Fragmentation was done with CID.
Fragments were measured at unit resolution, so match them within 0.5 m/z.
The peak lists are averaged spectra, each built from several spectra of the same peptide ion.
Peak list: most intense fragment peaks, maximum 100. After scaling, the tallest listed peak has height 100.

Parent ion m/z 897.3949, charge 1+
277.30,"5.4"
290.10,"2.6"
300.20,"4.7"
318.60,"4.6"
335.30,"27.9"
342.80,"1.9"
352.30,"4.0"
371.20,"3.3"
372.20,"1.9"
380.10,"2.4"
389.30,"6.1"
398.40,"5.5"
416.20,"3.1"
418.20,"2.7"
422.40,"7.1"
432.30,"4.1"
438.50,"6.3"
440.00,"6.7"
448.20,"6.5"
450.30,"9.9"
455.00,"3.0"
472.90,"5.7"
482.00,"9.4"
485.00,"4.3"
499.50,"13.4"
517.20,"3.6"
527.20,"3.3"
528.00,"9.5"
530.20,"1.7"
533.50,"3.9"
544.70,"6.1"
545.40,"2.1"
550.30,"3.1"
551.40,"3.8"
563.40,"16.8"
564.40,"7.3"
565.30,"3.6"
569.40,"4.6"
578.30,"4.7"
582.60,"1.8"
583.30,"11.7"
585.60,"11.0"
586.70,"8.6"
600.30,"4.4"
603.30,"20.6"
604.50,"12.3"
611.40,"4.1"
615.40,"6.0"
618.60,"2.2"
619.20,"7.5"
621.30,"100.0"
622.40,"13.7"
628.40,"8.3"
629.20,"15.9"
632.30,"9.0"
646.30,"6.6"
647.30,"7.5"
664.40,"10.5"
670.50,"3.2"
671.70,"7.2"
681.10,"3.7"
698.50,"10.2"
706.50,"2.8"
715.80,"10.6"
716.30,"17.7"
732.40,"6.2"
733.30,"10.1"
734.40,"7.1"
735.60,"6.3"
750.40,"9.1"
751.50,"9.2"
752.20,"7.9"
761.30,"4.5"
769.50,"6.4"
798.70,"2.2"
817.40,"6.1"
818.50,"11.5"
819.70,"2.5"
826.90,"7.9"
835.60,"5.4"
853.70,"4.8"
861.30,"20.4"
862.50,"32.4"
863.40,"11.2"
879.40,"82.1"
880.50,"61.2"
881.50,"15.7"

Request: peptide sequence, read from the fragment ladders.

The precursor at m/z 897.3949 with charge 1+ has a neutral mass of 896.388 Da.

y ions: C-terminus first, starting mass water plus a proton (19.018):
y 335.30: +316.28 = an open gap
y 450.30: +115.00 = D
y 621.30: +171.00 = a gap, perhaps G + N
y 750.40: +129.10 = E
Last y ion to MH+: 146.99 = F

b ions, from the N-terminus, starting at a proton (1.007):
b 563.40: +562.39 = an open gap
b 664.40: +101.00 = T
b 751.50: +87.10 = S
From the last b ion to the whole peptide (MH+, less water): 127.88 = K/Q

Reading, N- to C-terminus: FE[gap 171.00]DTS(K/Q) (unresolved stretches are given as masses).

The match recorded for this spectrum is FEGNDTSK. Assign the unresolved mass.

Gap 171.00 -> GN (171.064)
Peptide mass: 896.388 Da (calculated).

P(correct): 0.99
Assignments: 335.30 (y3); 450.30 (y4); 563.40 (b5); 564.40 (b5 M+1); 603.30 (y6-H2O); 621.30 (y6); 622.40 (y6 M+1); 664.40 (b6); 733.30 (b7-H2O); 750.40 (y7); 751.50 (b7); 879.40 (p-H2O)